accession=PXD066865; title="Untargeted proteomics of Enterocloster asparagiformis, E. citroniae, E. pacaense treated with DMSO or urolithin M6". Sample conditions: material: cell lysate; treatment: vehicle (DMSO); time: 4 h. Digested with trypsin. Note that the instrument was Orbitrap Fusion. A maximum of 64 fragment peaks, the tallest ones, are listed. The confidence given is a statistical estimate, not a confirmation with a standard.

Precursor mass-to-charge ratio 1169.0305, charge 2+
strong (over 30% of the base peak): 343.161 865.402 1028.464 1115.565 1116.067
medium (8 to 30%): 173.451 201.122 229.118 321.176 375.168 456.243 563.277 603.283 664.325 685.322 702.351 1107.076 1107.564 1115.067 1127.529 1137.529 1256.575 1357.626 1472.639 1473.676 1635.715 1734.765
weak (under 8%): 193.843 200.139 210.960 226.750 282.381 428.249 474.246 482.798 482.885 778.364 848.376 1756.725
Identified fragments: a2 (201.12), b2 (229.12), y3 (321.18), b3 (343.16), internal NIM[Oxidation] (375.17), a4 (428.25), b4 (456.24), y6 (563.28), b5 (603.28), y7 (664.33), b6-NH3 (685.32), b6 (702.35), y8 (778.36), b7-NH3 (848.38), b7 (865.40), y10 (1028.46), y11 (1127.53), y12 (1256.58), y13 (1357.63), b12 (1472.64), y15 (1635.72), y16 (1734.77)
Top hit: DINIM[Oxidation]VYDTEVYSNTGGQSSK
P(correct): 99%
Runners-up: nothing close
Modifications: oxidation on M5
Explained intensity: 58%
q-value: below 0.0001
Neutral mass: 2336.046 Da
Residues whose order the peaks leave open: D1-I2, G16-Q18, S19-K21